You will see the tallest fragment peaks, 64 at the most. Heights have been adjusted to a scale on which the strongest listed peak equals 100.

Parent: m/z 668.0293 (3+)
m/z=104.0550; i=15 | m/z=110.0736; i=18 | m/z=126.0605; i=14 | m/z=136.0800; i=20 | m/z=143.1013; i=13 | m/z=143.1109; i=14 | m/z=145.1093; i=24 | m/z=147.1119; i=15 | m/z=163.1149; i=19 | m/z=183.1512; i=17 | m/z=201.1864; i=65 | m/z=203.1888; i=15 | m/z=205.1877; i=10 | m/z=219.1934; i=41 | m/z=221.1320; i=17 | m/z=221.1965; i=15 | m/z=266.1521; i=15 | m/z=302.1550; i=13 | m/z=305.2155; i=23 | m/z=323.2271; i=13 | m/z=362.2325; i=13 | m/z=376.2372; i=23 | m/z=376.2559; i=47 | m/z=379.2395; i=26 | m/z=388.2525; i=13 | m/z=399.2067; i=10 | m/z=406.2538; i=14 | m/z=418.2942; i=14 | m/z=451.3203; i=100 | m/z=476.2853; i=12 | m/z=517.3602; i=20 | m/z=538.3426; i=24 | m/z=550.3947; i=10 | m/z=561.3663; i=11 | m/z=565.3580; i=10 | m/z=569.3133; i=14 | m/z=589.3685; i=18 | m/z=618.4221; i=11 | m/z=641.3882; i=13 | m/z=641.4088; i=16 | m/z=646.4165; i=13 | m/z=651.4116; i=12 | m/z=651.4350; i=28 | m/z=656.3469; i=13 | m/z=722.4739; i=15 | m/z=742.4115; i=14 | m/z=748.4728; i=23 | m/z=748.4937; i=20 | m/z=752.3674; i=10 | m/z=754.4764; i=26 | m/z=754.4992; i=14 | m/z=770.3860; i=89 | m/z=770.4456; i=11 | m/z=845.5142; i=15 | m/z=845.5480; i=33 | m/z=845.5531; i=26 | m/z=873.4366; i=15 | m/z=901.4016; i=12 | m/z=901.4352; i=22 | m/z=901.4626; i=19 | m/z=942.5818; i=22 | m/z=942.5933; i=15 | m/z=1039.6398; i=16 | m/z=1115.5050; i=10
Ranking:
1) [iTRAQ8plex]-TYSNMMTFATVK[iTRAQ8plex]: 99%
Elemental formula: C75[13C]14H144N20[15N]2O25S2
Theoretical neutral mass: 2001.0525 Da
Precursor mass error: +6.8 ppm
Cleavages seen: 9 of 11
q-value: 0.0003
Neutral mass: 2001.066 Da
Order not shown by the fragments: M6-F8
Fragment matches: 451.3203 y1 | 550.3947 y2 | 651.4350 y3 | 722.4739 y4 | 406.2538 b1 | 569.3133 b2 | 656.3469 b3 | 770.3860 b4 | 901.4352 b5 | 1115.5050 b7-18 | 873.4366 a5 | 104.0550 immonium M
Probably mixed in: [iTRAQ8plex]-APPAIPLPPPPLSK[iTRAQ8plex] (3+, m/z 668.41): 641.3882 b4 | 754.4764 b5 | 942.5933 y6 | 1039.6398 y7

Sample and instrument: Source species: Arachis hypogaea. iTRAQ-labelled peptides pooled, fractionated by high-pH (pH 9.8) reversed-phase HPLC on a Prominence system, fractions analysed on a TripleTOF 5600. Experimental condition: run type: fraction series; material: shell; extract: high-pH reversed-phase peptide fraction; itraq channels: mixed treatment conditions. The digest was prepared with trypsin. Recorded on TripleTOF 5600.